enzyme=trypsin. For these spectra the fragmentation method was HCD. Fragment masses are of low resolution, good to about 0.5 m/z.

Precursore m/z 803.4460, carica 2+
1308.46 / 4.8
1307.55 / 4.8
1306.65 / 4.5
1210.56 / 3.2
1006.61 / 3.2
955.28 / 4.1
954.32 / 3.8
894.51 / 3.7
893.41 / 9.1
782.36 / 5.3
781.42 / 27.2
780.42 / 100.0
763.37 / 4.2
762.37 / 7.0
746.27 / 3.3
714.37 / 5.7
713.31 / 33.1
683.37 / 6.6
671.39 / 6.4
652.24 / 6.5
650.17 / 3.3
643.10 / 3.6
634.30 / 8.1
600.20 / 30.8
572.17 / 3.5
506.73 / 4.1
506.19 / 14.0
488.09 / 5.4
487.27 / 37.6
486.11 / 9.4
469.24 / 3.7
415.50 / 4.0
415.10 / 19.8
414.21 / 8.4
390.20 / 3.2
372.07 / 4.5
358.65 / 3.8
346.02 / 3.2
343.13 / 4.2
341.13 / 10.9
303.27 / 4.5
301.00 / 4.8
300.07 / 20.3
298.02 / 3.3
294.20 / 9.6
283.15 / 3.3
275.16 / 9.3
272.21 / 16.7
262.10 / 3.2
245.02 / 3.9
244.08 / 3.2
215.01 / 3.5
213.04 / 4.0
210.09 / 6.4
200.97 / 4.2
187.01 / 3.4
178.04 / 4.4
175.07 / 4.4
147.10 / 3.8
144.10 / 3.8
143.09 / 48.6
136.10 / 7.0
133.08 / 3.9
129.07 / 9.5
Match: [+57.0215]-IEDANLIPPVPDKK (confidence 0.35) / [+57.0215]-LEDANLIPPVPDKK (confidence 0.35) / something unlisted (confidence 0.30)
Mass alone cannot separate the I and L versions.
Fragment assignments (first sequence):
129.07 → y_1-H2O+
143.09 → a_1+
147.10 → y_1+
272.21 → a_2+
275.16 → y_2+
300.07 → b_2+
372.07 → y_3-H2O+
390.20 → y_3+
415.10 → b_3+
469.24 → y_4-H2O+
486.11 → b_4+
487.27 → y_4+
488.09 → y_4+ M+1
572.17 → a_5+
600.20 → b_5+
683.37 → y_6+
713.31 → b_6+
714.37 → b_6+ M+1
762.37 → y_7-H2O+
780.42 → y_7+
781.42 → y_7+ M+1
893.41 → y_8+
894.51 → y_8+ M+1
1006.61 → y_9+
1306.65 → y_12+